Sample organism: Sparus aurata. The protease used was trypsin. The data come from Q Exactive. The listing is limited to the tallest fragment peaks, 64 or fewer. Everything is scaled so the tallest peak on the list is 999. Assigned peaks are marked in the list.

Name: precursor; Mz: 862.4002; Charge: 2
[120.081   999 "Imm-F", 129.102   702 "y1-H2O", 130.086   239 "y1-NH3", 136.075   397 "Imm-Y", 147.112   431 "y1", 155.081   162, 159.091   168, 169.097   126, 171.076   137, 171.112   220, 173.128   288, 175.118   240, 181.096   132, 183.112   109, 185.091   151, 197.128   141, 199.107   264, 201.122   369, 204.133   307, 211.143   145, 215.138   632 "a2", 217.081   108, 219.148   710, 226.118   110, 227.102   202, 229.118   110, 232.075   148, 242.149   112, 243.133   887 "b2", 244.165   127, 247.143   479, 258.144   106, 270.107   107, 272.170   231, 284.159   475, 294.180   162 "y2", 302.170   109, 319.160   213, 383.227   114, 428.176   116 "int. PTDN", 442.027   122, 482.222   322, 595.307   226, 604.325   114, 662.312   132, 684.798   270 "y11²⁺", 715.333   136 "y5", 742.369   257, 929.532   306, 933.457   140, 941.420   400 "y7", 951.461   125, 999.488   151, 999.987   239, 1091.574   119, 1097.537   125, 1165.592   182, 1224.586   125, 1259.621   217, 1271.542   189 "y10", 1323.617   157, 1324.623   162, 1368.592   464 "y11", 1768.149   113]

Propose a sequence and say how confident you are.
- LELPTDNPEYEEFK, 0.90
Probable second peptide in the scan: FVTSGGDGM(ox)IFIYDGK (2+), giving 204.133 = y2; 247.143 = b2; 319.160 = y3; 482.222 = y4; 595.307 = y5; 742.369 = y6